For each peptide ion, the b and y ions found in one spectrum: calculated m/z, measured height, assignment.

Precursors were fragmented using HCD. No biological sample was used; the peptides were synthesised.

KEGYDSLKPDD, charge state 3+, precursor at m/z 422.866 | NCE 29
(134.045,72) (y1)
(249.072,9) (y2)
(258.145,17) (b2)
(294.155,4) (y5++)
(297.132,2) (b5++)
(315.166,18) (b3)
(337.671,6) (y6++)
(340.648,3) (b6++)
(346.124,99) (y3)
(474.219,100) (y4)
(478.230,44) (b4)
(509.764,3) (b9++)
(567.277,16) (b10++)
(587.304,33) (y5)
(593.257,59) (b5)
(674.336,22) (y6)
(680.289,24) (b6)
(793.373,8) (b7)
(921.468,3) (b8)

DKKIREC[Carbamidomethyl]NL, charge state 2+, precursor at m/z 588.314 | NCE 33
(244.129,41) (b2)
(466.753,35) (y7++)
(522.766,34) (b8++)
(530.800,72) (y8++)
(691.319,36) (y5)
(804.403,68) (y6)
(932.498,100) (y7)

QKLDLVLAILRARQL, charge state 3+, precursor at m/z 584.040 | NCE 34
(132.102,2) (y1)
(257.161,1) (b2)
(260.160,1) (y2)
(322.204,1) (y5++)
(370.245,3) (b3)
(378.746,1) (y6++)
(416.262,1) (y3)
(435.288,1) (y7++)
(441.276,2) (b8++)
(470.806,6) (y8++)
(487.299,2) (y4)
(527.348,17) (y9++)
(576.882,35) (y10++)
(633.424,45) (y11++)
(690.938,77) (y12++)
(747.480,100) (y13++)
(810.508,1) (b7)
(811.527,5) (y14++)
(869.568,1) (y7)
(940.605,1) (y8)
(1053.689,1) (y9)

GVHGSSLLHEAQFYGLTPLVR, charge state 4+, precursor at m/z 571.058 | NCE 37
(157.097,1) (b2)
(175.119,17) (y1)
(242.666,25) (y4++)
(274.187,8) (y2)
(293.190,5) (y5++)
(294.156,13) (b3)
(351.178,3) (b4)
(387.271,15) (y3)
(438.210,3) (b5)
(444.738,12) (b9++)
(484.324,100) (y4)
(509.259,27) (b10++)
(525.242,2) (b6)
(544.778,32) (b11++)
(585.372,29) (y5)
(608.807,59) (b12++)
(638.326,6) (b7)
(682.341,20) (b13++)
(698.456,7) (y6)
(751.410,11) (b8)
(755.477,33) (y7)
(763.873,2) (b14++)
(792.384,6) (b15++)
(888.469,4) (b9)
(918.541,2) (y8)
(1017.511,2) (b10)
(1088.548,4) (b11)
(1216.607,3) (b12)

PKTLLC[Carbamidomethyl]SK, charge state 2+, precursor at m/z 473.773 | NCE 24
(147.113,30) (y1)
(226.155,56) (b2)
(234.145,6) (y2)
(327.203,8) (b3)
(394.175,10) (y3)
(425.247,27) (y7++)
(440.287,6) (b4)
(507.260,14) (y4)
(553.371,3) (b5)
(620.344,16) (y5)
(713.401,2) (b6)
(721.391,100) (y6)
(849.486,14) (y7)

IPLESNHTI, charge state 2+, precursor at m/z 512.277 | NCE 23
(211.144,10) (b2)
(233.150,6) (y2)
(324.228,2) (b3)
(370.208,1) (y3)
(396.206,5) (b7++)
(407.209,2) (y7++)
(446.730,36) (b8++)
(453.271,3) (b4)
(455.735,100) (y8++)
(571.283,4) (y5)
(700.326,8) (y6)
(791.405,4) (b7)
(813.410,15) (y7)
(892.452,1) (b8)
(910.463,19) (y8)

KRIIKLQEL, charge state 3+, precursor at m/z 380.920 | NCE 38
(132.102,100) (y1)
(285.203,26) (b2)
(320.237,7) (b5++)
(376.779,13) (b6++)
(398.287,17) (b3)
(511.371,100) (b4)
(639.466,30) (b5)

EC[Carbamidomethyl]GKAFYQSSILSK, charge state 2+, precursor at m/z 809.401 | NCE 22
(147.113,18) (y1)
(234.145,54) (y2)
(290.081,22) (b2)
(347.102,8) (b3)
(347.229,38) (y3)
(460.313,7) (y4)
(475.197,23) (b4)
(546.234,42) (b5)
(547.345,11) (y5)
(579.748,11) (b10++)
(634.377,30) (y6)
(664.864,58) (y12++)
(692.832,8) (b12++)
(693.302,36) (b6)
(736.348,13) (b13++)
(744.879,71) (y13++)
(762.436,29) (y7)
(856.366,15) (b7)
(925.499,55) (y8)
(984.424,13) (b8)
(1071.456,5) (b9)
(1072.567,62) (y9)
(1143.604,100) (y10)
(1158.488,6) (b10)
(1271.573,25) (b11)
(1328.721,22) (y12)
(1384.657,35) (b12)
(1471.689,14) (b13)

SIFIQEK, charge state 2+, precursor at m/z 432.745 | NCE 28
(147.113,8) (y1)
(201.123,24) (b2)
(276.155,5) (y2)
(332.687,6) (y5++)
(348.192,4) (b3)
(404.214,11) (y3)
(517.298,15) (y4)
(664.366,100) (y5)

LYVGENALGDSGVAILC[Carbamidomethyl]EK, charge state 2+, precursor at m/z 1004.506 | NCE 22
(147.113,4) (y1)
(276.155,7) (y2)
(277.155,22) (b2)
(376.223,3) (b3)
(436.186,31) (y3)
(549.270,63) (y4)
(562.287,5) (b5)
(662.354,15) (y5)
(676.330,9) (b6)
(733.391,30) (y6)
(747.367,26) (b7)
(816.898,15) (y16++)
(832.460,9) (y7)
(860.451,29) (b8)
(866.433,70) (y17++)
(889.481,13) (y8)
(917.473,4) (b9)
(947.964,3) (y18++)
(976.513,25) (y9)
(1032.500,17) (b10)
(1091.540,18) (y10)
(1148.562,100) (y11)
(1261.646,50) (y12)
(1275.622,17) (b13)
(1332.683,19) (y13)
(1346.659,11) (b14)
(1446.726,21) (y14)
(1459.743,24) (b15)
(1572.827,11) (b16)
(1632.790,21) (y16)
(1732.857,3) (b17)